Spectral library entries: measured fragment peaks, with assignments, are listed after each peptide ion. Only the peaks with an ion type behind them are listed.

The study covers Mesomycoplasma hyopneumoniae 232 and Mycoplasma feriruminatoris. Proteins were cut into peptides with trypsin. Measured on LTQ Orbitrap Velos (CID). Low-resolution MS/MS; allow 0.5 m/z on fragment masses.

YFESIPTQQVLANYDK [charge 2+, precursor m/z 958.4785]
1477.86,2 (y13 isotope)
1476.98,2 (y13)
1390.92,1 (y12 isotope)
1389.84,2 (y12)
1277.68,53 (y11 isotope)
1276.68,100 (y11)
1259.70,2 (y11-17)
1193.59,2 (b10)
822.43,2 (y7)
723.36,6 (y6)
640.31,3 (b5)
638.78,3 (y11^2+)
622.22,9 (b5-18)
612.34,5 (a5)
610.37,4 (y5)
539.26,2 (y4)
527.13,3 (b4)
509.23,5 (b4-18)
440.19,3 (b3)
425.22,1 (y3)
311.10,2 (b2)
283.07,2 (a2)
ID confidence: high, 99%